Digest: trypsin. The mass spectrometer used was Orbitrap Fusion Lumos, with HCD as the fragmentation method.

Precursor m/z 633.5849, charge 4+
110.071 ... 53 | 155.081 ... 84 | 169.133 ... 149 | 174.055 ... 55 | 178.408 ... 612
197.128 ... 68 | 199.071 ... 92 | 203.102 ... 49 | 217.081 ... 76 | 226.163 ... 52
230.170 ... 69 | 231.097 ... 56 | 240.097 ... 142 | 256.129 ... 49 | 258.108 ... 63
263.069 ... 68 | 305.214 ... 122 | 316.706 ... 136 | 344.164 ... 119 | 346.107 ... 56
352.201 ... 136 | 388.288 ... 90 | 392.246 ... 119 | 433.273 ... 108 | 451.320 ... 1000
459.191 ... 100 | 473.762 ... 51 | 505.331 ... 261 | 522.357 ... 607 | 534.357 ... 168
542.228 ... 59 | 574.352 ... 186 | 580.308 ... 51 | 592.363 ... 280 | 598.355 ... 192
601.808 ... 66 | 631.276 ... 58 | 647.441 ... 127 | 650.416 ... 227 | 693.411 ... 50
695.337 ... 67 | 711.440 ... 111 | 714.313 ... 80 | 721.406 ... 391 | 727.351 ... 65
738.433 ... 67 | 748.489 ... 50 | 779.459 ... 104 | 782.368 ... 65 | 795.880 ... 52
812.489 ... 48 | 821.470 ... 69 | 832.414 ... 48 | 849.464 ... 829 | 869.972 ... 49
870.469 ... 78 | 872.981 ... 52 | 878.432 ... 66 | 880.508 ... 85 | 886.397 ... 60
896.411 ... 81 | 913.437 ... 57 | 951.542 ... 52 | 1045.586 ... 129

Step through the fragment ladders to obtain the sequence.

The neutral mass is 2530.310 Da for the 4+ precursor at m/z 633.5849.

With water plus a proton (19.018) as the starting point, the y ladder from the C-terminus reads:
y1 451.320: +432.302 = K(+304.21)
y2 522.357: +71.037 = A
y3 650.416: +128.059 = Q
y4 779.459: +129.043 = E
y5 880.508: +101.049 = T
y6 951.542: +71.034 = A
Final y -> MH+: 1579.78 = a gap that this step does not resolve

b ions, from the N-terminus, starting at a proton (1.007):
b1 392.246: +391.239 = S with the terminal +304.21
b2 505.331: +113.085 = L/I
b3 592.363: +87.032 = S
b4 721.406: +129.043 = E
b5 849.464: +128.058 = Q
b7 1045.586: +196.122 = perhaps P + V (order unknown)

From b 1045.586, y 951.542 and the neutral mass: 535.20 = a gap that this step does not resolve

Putting the steps together: [TMTpro]-SLSEQ(196.122 Da)(535.20 Da)ATEQAK[TMTpro]. This is not a full sequence. L = Leu or Ile.

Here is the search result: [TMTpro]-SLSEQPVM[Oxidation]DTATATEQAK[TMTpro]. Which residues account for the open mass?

PV accounts for the 196.122 gap (calc. 196.121).
M[Oxidation]DTAT accounts for the 535.20 gap (calc. 535.195).
Calculated mass 2530.308 Da; observed 2530.310 Da.

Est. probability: 0.99
Annotation:
* 451.32 = y1 +K[TMTpro]
* 226.16 = y1++
* 522.36 = y2 +A
* 650.42 = y3 +Q
* 779.46 = y4 +E
* 880.51 = y5 +T
* 951.54 = y6 +A
* 392.25 = b1 +[TMTpro]-S
* 505.33 = b2 +L
* 592.36 = b3 +S
* 721.41 = b4 +E
* 849.46 = b5 +Q
* 1045.59 = b7 +PV
* 574.35 = b3-H2O
* 693.41 = a4
* 821.47 = a5
* 169.13 = int PV-CO
* 197.13 = int PV
* 199.07 = int SE-H2O
* 203.10 = int TE-CO
* 217.08 = int SE
* 231.10 = int TE
* 240.10 = int EQ-H2O
* 258.11 = int EQ
* 263.07 = int M[Oxidation]D
* 344.16 = int PVM[Oxidation]
* 459.19 = int PVM[Oxidation]D
* 631.28 = int PVM[Oxidation]DTA
* 305.21 = cleaved tag